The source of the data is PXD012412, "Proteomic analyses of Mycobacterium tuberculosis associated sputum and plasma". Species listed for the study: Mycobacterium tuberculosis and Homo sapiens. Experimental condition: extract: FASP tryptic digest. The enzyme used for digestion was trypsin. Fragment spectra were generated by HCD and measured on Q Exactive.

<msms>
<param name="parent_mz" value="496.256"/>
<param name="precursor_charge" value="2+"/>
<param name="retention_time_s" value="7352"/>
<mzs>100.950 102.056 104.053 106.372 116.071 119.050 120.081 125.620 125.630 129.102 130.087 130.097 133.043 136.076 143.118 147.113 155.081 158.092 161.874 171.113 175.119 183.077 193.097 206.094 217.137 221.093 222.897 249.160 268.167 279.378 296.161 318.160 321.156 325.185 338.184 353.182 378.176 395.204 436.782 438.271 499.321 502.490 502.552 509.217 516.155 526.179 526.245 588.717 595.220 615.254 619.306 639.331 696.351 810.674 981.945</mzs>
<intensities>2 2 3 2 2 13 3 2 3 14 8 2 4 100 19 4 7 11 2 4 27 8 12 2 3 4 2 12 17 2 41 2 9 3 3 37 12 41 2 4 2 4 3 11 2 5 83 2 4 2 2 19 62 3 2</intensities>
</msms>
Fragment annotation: 104.053 is M immonium, 136.076 is Y immonium, 143.118 is int IG-CO, 155.081 is a2, 158.092 is y1-NH3, 171.113 is int IG, 175.119 is y1, 183.077 is b2, 193.097 is int GY-CO, 221.093 is int GY, 268.167 is a3, 296.161 is b3, 321.156 is y2-NH3, 325.185 is a4, 338.184 is y2, 353.182 is b4, 378.176 is y3-NH3, 395.204 is y3, 509.217 is y4-NH3, 526.245 is y4, 639.331 is y5, 696.351 is y6
Peptide: (pyro)-QAIGLMGYR
Estimated probability: 0.99
PTMs: cyclisation to pyroglutamate on the N-terminus
Molecular formula: C44H70N12O12S
Theoretical neutral mass: 990.4957 Da
Explained intensity: 81%
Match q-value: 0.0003
Taxon: Homo sapiens
Observed mass: 990.497 Da
Residues whose order the peaks leave open: Q1-A2